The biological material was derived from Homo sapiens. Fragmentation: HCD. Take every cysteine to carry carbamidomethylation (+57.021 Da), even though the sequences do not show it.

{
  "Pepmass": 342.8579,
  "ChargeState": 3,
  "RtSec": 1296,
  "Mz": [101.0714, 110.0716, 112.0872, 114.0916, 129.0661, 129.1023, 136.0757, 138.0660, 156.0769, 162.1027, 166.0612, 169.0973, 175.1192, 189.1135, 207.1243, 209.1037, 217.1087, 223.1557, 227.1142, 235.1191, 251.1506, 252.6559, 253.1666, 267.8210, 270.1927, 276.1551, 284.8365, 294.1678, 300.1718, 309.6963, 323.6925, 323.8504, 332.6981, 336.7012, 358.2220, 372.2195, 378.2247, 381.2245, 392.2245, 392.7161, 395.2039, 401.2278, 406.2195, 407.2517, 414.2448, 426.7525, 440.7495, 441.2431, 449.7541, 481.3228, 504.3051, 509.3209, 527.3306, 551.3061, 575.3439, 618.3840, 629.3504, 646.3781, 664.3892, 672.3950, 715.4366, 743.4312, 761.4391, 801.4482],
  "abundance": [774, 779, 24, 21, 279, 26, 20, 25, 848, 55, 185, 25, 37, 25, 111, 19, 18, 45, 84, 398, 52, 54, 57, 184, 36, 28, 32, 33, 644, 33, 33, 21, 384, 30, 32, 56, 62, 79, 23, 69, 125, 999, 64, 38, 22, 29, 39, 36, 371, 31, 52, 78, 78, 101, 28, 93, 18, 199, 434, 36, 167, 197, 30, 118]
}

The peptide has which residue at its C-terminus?
Histidine, symbol H.

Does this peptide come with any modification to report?
The answer is no.

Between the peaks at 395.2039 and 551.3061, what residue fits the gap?
The match is arginine (R): gap 156.1022, residue mass 156.1011.

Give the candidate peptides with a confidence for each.
1) GAPHLRPAAH (confidence 0.99)

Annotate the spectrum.
a2: 101.0714
immonium H: 110.0716
immonium R-NH3: 112.0872
b2: 129.0661
y1-H2O: 138.0660
y1: 156.0769
internal AP: 169.0973
internal PH-CO: 207.1243
y2-H2O: 209.1037
internal HL-CO: 223.1557
y2: 227.1142
internal PH: 235.1191
internal HL: 251.1506
y7^3: 267.8210
internal LR: 270.1927
y5^2: 276.1551
y8^3: 300.1718
y9^3: 323.8504
y6^2: 332.6981
y7-NH3^2: 392.7161
y4: 395.2039
y7^2: 401.2278
internal HLR: 407.2517
y8-NH3^2: 441.2431
y8^2: 449.7541
internal PHLR: 504.3051
y5: 551.3061
y6: 664.3892
internal PHLRPA: 672.3950
y7: 801.4482